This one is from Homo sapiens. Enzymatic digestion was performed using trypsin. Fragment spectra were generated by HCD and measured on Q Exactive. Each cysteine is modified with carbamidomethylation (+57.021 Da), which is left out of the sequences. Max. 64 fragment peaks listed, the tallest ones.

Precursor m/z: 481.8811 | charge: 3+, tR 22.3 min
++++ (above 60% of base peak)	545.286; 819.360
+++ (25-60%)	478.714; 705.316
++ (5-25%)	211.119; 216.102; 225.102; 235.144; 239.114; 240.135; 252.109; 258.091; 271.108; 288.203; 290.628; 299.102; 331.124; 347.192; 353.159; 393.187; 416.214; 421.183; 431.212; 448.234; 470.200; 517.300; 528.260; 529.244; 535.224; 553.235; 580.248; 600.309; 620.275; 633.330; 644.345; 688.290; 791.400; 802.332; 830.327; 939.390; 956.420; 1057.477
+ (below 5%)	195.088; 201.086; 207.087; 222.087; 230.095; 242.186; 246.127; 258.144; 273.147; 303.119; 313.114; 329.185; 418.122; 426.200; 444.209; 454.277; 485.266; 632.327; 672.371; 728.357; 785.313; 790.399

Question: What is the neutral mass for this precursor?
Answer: 1442.621 Da; that is (m/z − 1.00728) times 3.

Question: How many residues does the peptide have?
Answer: The peptide is 11 residues long.

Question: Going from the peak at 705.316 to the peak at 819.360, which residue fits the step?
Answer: Measured gap 114.044 versus residue mass 114.043: a match to asparagine (N).

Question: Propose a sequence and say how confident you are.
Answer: WEATHNCPCLR
Est. probability: 99%
Competing matches: none found

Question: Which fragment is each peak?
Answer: int(EA) at 201.086; int(TH-CO) at 211.119; int(CP-CO) at 230.095; int(TH) at 239.114; int(HN) at 252.109; int(CP) at 258.091; y4(2+) at 273.147; y2 at 288.203; y5(2+) at 353.159; int(CPC) at 418.122; y3-NH3 at 431.212; y3 at 448.234; b4-H2O at 470.200; y7(2+) at 478.714; y4-NH3 at 528.260; y4 at 545.286; y10-H2O(2+) at 620.275; y5-NH3 at 688.290; y5 at 705.316; y6-NH3 at 802.332; y6 at 819.360; y7-NH3 at 939.390; y7 at 956.420; y8 at 1057.477
Looks chimeric with: AVSADGLKAE (2+, m/z 480.75): b3 at 258.144; b4 at 329.185; y3 at 347.192; b5 at 444.209; y5 at 517.300; y6 at 632.327; y8 at 790.399